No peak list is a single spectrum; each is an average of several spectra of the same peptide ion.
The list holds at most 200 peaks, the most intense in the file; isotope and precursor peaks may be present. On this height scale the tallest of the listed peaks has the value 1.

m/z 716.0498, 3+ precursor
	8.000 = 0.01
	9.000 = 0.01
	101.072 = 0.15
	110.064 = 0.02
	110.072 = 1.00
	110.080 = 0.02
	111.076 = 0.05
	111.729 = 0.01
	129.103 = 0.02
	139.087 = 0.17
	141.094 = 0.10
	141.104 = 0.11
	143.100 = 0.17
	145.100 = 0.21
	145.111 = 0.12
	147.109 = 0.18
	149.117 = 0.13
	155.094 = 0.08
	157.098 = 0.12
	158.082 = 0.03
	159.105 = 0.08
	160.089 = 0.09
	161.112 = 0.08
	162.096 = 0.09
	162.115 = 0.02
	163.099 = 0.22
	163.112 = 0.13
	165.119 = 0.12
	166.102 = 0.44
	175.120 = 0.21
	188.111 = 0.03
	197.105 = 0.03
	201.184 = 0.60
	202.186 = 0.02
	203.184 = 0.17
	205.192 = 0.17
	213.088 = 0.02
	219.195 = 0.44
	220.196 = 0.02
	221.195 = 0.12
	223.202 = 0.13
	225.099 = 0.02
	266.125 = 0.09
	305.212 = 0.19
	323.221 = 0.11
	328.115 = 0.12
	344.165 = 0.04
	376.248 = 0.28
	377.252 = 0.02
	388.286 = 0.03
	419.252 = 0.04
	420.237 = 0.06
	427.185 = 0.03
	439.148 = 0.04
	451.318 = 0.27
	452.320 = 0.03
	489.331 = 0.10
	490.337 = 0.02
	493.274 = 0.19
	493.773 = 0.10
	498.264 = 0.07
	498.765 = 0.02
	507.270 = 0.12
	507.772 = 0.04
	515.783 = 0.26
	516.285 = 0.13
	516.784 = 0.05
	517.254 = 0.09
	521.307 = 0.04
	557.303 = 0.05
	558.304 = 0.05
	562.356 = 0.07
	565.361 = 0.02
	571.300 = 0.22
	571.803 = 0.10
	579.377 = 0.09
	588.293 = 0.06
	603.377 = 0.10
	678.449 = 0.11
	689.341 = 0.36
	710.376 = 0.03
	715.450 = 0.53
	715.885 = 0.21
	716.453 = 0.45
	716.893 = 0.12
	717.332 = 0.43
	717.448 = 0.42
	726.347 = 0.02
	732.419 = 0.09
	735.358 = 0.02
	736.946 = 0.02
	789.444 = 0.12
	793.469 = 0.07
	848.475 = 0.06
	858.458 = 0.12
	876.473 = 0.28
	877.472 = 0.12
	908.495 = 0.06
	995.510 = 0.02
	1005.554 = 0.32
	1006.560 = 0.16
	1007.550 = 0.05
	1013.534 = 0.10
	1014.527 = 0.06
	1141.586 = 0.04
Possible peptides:
1. [+304.2054]-ALNEGSHQPDDVQK[+304.2054], probability 0.99
Modifications: an iTRAQ 8-plex tag on the N-terminus and an iTRAQ 8-plex tag on K14; Elemental formula: C77[13C]14H148N26[15N]2O31; Monoisotopic mass: 2145.1276 Da; Share of listed intensity explained: 36%; Cleavages seen: 13 of 13; From protein: Cell division protein ZapE (zapE, P64612); Stretches of unproven order: none
Fragment assignments:
y1: 451.318
y2: 579.377
y3: 678.449
y4: 793.469
y5: 908.495
y6: 1005.554
b1: 376.248
b2: 489.331
b3: 603.377
b4: 732.419
b5: 789.444
b6: 876.473
b7: 1013.534
b7++: 507.270
b8: 1141.586
b8++: 571.300
y2-NH3: 562.356
y7-H2O++: 558.304
b6-H2O: 858.458
b7-H2O: 995.510
b7-H2O++: 498.264
b11-NH3++: 726.347
a6: 848.475
precursor-NH3+++: 710.376
int PDD: 328.115
int PDDV: 427.185
immonium Q: 101.072
immonium H: 110.072
whole tag: 305.212
immonium H isotope: 111.076
b1 isotope: 377.252
y1 isotope: 452.320
b2 isotope: 490.337
b7-H2O++ isotope: 498.765
b7++ isotope: 507.772
b8++ isotope: 571.803
b6 isotope: 877.472
y6 isotope: 1006.560
y6 2nd isotope: 1007.550
b7 isotope: 1014.527

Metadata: The sample derives from Escherichia coli. Ion dissociation was performed by HCD.